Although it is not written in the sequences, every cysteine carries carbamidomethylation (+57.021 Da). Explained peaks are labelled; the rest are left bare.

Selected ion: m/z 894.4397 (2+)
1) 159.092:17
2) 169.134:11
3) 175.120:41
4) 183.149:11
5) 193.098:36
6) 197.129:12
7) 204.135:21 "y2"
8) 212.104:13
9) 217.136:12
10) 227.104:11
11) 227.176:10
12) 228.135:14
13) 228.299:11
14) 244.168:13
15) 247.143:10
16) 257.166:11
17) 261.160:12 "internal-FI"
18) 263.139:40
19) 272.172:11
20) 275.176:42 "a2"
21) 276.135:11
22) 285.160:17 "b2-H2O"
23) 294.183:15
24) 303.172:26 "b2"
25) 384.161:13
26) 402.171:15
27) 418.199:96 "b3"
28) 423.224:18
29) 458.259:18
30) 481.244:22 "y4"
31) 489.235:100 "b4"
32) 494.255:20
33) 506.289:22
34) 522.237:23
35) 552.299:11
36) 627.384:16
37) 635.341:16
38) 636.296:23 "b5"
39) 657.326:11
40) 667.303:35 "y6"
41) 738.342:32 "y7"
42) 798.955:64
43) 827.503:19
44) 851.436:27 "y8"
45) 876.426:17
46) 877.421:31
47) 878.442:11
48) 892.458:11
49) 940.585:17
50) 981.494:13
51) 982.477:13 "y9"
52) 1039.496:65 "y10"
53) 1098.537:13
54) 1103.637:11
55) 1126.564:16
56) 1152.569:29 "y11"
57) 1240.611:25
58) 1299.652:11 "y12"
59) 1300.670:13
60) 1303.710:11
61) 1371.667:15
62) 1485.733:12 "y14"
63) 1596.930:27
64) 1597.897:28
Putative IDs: {"[+42.0106]-LFDAFIGMLAGENYGK": "90%"}
Formula: C83H122N18O24S | Monoisotopic mass: 1786.8600 Da | Bonds covered: 11 of 15 | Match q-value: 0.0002 | Source protein: Prostaglandin reductase 1 (778466, Q1HPR4) | Position in protein: 315-330 | Organism: Bombyx mori | Observed mass: 1786.865 Da | Order not shown by the fragments: L1-F2, G11-E12, N13-Y14, G15-K16

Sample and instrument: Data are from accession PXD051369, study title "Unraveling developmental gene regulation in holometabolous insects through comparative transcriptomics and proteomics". Species of origin: Bombyx mori. Proteolysis: trypsin. Acquisition details: instrument Orbitrap Exploris 480, fragmentation HCD.